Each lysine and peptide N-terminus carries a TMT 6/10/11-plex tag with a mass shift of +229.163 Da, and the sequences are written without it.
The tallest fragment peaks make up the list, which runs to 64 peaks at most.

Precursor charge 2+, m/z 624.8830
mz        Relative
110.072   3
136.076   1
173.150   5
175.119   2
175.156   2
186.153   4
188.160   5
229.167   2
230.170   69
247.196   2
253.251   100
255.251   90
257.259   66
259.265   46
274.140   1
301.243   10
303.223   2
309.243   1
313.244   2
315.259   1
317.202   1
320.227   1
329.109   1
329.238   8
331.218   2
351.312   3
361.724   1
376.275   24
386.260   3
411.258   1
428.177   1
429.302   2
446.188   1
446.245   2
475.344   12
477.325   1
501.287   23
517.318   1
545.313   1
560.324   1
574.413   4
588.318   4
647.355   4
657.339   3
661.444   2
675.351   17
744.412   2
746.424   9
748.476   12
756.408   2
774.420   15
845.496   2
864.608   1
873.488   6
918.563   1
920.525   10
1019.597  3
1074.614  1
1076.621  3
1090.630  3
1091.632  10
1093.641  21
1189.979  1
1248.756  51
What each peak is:
mz,ion
376.275,y1
475.344,y2
574.413,y3
661.444,y4
748.476,y5
920.525,y7
329.238,b1
386.260,b2
501.287,b3
588.318,b4
675.351,b5
774.420,b6
873.488,b7
845.496,y6-H2O
657.339,b5-H2O
756.408,b6-H2O
301.243,a1
560.324,a4
647.355,a5
746.424,a6
1248.756,p
274.140,internal SSV
230.170,intact tag
Sequence: VGDSSVVK (99%)
Mods: only the fixed ones
Chemical formula: C49[13C]8H99N11[15N]2O17
Precursor error: +1.9 ppm
Share of listed intensity explained: 42%
Bonds covered: 7 of 7
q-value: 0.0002
Precursor neutral mass: 1247.751 Da

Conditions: The sample derives from Lathyrus oleraceus subsp. oleraceus. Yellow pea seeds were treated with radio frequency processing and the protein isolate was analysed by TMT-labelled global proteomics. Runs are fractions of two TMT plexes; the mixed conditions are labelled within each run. Experimental condition: material: seed protein isolate. Digestion enzyme: trypsin. Spectra from Q Exactive.